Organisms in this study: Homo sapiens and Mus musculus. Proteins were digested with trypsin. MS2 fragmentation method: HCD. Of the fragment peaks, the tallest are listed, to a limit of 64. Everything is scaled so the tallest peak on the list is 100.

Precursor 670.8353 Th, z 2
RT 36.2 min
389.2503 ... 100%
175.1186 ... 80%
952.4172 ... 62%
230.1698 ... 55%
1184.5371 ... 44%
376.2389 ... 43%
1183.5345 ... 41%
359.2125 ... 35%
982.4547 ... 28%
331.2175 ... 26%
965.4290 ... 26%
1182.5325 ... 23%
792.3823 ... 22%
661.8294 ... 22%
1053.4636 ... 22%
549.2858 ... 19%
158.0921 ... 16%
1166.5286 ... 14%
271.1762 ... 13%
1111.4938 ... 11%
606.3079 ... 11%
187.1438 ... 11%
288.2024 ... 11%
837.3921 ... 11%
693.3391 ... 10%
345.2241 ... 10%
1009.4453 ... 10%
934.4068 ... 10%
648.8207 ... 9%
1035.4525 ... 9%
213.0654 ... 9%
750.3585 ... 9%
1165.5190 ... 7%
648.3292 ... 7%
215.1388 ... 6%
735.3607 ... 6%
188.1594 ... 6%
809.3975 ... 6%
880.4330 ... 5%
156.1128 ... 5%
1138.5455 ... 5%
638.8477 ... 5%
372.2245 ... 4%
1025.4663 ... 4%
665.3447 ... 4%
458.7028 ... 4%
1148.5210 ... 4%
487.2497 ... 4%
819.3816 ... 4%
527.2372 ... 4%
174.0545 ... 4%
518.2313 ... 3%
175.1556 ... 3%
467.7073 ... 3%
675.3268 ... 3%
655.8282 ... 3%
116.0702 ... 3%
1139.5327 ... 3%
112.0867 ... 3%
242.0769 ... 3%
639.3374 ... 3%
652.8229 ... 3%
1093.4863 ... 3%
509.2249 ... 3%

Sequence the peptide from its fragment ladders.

Taking the precursor at m/z 670.8353 with its charge of 2+, we get a neutral mass of 1339.656 Da.

Stepping through the y ions from the C-terminus, beginning from water plus a proton (19.018):
y1 175.1186: +156.1008 = R
y2 288.2024: +113.0838 = L/I
y3 389.2503: +101.0479 = T
y? 648.3292: +259.0789 = an unresolved gap
y? 735.3607: +87.0315 = S
y? 792.3823: +57.0216 = G
y? 982.4547: +190.0724 = W(+3.99)
Spacing between the final y ion and MH+: 358.21 = E with the terminal +229.16

b-ion ladder, read starting at the N-terminus, from a single proton (1.007):
b1 359.2125: +358.2052 = E with the terminal +229.16
b2 549.2858: +190.0733 = W(+3.99)
b3 606.3079: +57.0221 = G
b4 693.3391: +87.0312 = S
b5 750.3585: +57.0194 = G
b6 837.3921: +87.0336 = S
b7 952.4172: +115.0251 = D
b8 1053.4636: +101.0464 = T
Beyond the last b ion, up to the whole peptide (MH+, less water): 269.19 = a gap that could be L/I + R

The peptide assignment is (tmt)-EW(kyn)GSGSDTLR, for which the calculated mass is 1339.657 Da. The mass differences alone cannot distinguish L from I.

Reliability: 90%
Annotated peaks: 112.0867 [imm R-NH3] | 158.0921 [y1-NH3] | 175.1186 [y1] | 187.1438 [internal-TL-CO] | 215.1388 [internal-TL] | 230.1698 [whole tag] | 271.1762 [y2-NH3] | 288.2024 [y2] | 331.2175 [a1] | 359.2125 [b1] | 372.2245 [y3-NH3] | 389.2503 [y3] | 487.2497 [y4-NH3] | 549.2858 [b2] | 606.3079 [b3] | 648.3292 [y6] | 661.8294 [precursor-H2O++] | 665.3447 [a4] | 675.3268 [b4-H2O] | 693.3391 [b4] | 735.3607 [y7] | 750.3585 [b5] | 792.3823 [y8] | 809.3975 [a6] | 819.3816 [b6-H2O] | 837.3921 [b6] | 934.4068 [b7-H2O] | 952.4172 [b7] | 965.4290 [y9-NH3] | 982.4547 [y9] | 1025.4663 [a8] | 1035.4525 [b8-H2O] | 1053.4636 [b8]